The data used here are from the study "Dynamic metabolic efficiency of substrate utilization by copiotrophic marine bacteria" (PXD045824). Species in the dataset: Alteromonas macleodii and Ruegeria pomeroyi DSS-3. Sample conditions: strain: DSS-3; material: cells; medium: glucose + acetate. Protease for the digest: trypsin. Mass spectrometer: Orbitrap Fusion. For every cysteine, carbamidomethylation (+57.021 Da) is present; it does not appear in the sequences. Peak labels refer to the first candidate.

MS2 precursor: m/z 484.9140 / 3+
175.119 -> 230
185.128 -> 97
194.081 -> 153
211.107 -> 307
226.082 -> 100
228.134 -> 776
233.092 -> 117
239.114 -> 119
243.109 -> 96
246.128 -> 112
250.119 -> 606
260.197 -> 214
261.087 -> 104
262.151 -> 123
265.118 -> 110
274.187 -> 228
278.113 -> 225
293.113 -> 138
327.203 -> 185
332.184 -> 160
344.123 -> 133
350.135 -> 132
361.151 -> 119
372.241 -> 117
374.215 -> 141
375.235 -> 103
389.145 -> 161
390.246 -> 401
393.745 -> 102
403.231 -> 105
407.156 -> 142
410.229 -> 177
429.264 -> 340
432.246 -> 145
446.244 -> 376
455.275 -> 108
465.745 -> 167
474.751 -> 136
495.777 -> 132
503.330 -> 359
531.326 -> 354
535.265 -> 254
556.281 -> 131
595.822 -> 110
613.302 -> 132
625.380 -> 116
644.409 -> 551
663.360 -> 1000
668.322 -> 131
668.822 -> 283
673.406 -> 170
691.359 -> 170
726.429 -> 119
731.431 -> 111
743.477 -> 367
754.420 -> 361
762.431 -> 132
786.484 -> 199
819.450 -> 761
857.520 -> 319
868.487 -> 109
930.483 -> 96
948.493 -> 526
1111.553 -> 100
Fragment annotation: {"y3": 390.246, "y4": 503.330, "y5": 663.360, "y5(2+)": 332.184, "y6": 762.431, "y7": 819.450, "y7(2+)": 410.229, "y8": 948.493, "y8(2+)": 474.751, "y9": 1111.553, "y9(2+)": 556.281, "y10(2+)": 613.302, "b2": 228.134, "y8-18": 930.483, "y8-18(2+)": 465.745, "y11-18(2+)": 668.322, "y11-17(2+)": 668.822, "b2-17": 211.107, "internal QN": 243.109, "internal NY-28": 250.119, "internal YE-28": 265.118, "internal NY": 278.113, "internal YE": 293.113, "internal YEG": 350.135, "internal CIS": 361.151, "internal NYE-18": 389.145, "internal NYE": 407.156}
Match: VQNYEGVCISRK
Confidence: confident, 99%
PTMs: only the fixed ones; Chemical formula: C61H101N19O20S; Precursor mass error: +0.7 ppm; Matched intensity: 52%; Backbone bonds with an ion: 8 of 11; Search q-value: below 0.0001; Source protein: Large ribosomal subunit protein bL19 (rplS, Q5LNE8); Protein's organism: Ruegeria pomeroyi; Order not shown by the fragments: V1-Q2, S10-K12
Further peaks fit a co-eluting peptide: INVIKEVR, 2+, precursor 485.81. Ions: y1 175.119, y2 274.187, b3 327.203, y3 403.231, y4 531.326, y5 644.409, y6 743.477, y7 857.520